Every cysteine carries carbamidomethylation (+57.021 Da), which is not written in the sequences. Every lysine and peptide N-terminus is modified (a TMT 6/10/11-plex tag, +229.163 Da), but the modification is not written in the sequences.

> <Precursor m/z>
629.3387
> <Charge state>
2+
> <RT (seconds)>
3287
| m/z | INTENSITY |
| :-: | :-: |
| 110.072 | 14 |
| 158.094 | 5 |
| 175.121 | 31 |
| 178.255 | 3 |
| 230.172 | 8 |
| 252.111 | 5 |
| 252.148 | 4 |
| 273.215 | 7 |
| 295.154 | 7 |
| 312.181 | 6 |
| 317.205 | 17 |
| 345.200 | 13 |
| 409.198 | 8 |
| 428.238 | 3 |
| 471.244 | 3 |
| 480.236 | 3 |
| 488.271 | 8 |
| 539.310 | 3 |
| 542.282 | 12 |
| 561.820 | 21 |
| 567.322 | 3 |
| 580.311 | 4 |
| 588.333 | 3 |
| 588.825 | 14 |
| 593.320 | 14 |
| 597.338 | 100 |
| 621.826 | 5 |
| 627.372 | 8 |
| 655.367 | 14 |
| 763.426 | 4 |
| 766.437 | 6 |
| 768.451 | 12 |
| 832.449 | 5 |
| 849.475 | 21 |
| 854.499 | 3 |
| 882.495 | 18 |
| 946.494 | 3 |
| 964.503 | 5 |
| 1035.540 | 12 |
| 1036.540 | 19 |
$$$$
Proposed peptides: {"DM(ox)NLLNHR": "almost certain, 99%"}
Modified residues: oxidation on M2
Elemental formula: C49[13C]4H89N16[15N]O16S
Theoretical neutral mass: 1256.6498 Da
Intensity explained: 67%
Source protein: RNA-binding protein (Dhaf_1331, B8G269)
Protein positions: 49-56
Taxon: Desulfitobacterium hafniense
Neutral mass: 1256.663 Da
Stretches of unproven order: N3-L4
Annotated peaks:
immonium H: 110.072
y1-NH3: 158.094
y1: 175.121
tag ion: 230.172
y2-NH3: 295.154
y2: 312.181
a1: 317.205
b1: 345.200
y3-NH3: 409.198
b2-CH4SO: 428.238
y4: 539.310
b7^2+: 542.282
parent-CH4SO^2+: 597.338
b4-CH4SO: 655.367
y6: 766.437
b5-CH4SO: 768.451
b5: 832.449
y7-CH4SO: 849.475
b6-CH4SO: 882.495
b6: 946.494

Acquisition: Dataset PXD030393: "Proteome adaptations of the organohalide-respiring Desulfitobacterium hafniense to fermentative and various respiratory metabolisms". Sample origin: Desulfitobacterium hafniense DCB-2. Conditions of this sample: strain: DCB-2; material: cells; extract: OFF-Gel peptide fraction; fraction: 10. Protease for the digest: trypsin. Instrument: Orbitrap Fusion Lumos (fragmentation by HCD).